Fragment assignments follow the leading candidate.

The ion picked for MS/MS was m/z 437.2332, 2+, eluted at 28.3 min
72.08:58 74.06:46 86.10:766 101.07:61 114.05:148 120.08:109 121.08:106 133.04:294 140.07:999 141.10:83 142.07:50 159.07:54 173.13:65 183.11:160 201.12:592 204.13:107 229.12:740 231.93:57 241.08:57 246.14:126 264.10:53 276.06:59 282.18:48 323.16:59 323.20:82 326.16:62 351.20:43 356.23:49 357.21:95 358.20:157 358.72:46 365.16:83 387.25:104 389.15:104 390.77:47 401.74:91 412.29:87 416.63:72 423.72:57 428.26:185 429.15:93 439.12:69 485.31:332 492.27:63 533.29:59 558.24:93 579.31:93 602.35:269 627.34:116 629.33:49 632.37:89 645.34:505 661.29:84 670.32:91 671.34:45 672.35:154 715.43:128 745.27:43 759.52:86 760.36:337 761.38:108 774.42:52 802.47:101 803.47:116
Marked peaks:
86.10,Imm-L/I
133.04,Imm-C(cam)
201.12,a2
204.13,y2
229.12,b2
389.15,b3
485.31,y5
645.34,y6
670.32,b6
760.36,y7
Leading candidate: LDC[Carbamidomethyl]PAIGK [strong]
Mods: carbamidomethylation on C3
Monoisotopic mass: 872.4426 Da
Mass error: +10.6 ppm
Matched intensity: 41%
Order taken from the database: P4-I6, G7-K8

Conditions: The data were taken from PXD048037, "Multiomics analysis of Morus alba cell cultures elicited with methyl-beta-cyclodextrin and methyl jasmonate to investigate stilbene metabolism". Sampled organism(s): Morus alba. Experimental condition: material: suspension culture cells; extract: total protein, phenol extraction, tryptic digest. Proteolysis was carried out with trypsin. How were the spectra acquired? On 6550 iFunnel Q-TOF LC/MS, using CID.